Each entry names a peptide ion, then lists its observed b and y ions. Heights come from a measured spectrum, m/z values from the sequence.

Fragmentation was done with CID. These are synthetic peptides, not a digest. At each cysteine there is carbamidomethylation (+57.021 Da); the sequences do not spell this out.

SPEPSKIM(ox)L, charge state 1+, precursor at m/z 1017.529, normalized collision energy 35
[314.135]=0.01 = b3
[392.221]=0.03 = y3
[411.187]=0.01 = b4
[498.219]=0.03 = b5
[520.316]=0.07 = y4
[607.348]=0.04 = y5
[626.314]=0.24 = b6
[704.401]=1.00 = y6
[739.398]=0.52 = b7
[833.444]=0.13 = y7
[886.434]=0.24 = b8
[930.496]=0.04 = y8

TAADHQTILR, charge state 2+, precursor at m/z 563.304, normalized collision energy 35
[173.092]=0.05 = b2
[175.119]=0.06 = y1
[244.129]=0.03 = b3
[248.611]=0.01 = b5^2+
[288.203]=0.08 = y2
[359.156]=0.08 = b4
[363.164]=0.01 = b7^2+
[384.230]=0.51 = y6^2+
[401.287]=0.08 = y3
[419.706]=0.01 = b8^2+
[441.743]=0.22 = y7^2+
[477.262]=1.00 = y8^2+
[496.215]=0.15 = b5
[502.335]=0.35 = y4
[512.780]=0.34 = y9^2+
[624.274]=0.12 = b6
[630.393]=0.50 = y5
[725.321]=0.04 = b7
[767.452]=0.46 = y6
[838.405]=0.07 = b8
[882.479]=0.20 = y7
[951.489]=0.11 = b9
[953.516]=0.24 = y8
[1024.553]=0.01 = y9

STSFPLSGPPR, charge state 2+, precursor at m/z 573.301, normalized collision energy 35
[175.119]=0.01 = y1
[189.087]=0.04 = b2
[257.143]=0.01 = y5^2+
[272.172]=0.01 = y2
[276.119]=0.02 = b3
[362.211]=0.18 = y7^2+
[369.224]=0.14 = y3
[423.187]=0.09 = b4
[426.246]=0.18 = y4
[435.745]=0.10 = y8^2+
[479.261]=0.11 = y9^2+
[513.278]=0.11 = y5
[520.240]=0.02 = b5
[626.362]=0.03 = y6
[633.324]=0.05 = b6
[720.356]=0.07 = b7
[723.415]=1.00 = y7
[777.378]=0.07 = b8
[870.483]=0.09 = y8
[874.430]=0.01 = b9
[957.515]=0.16 = y9
[971.483]=0.01 = b10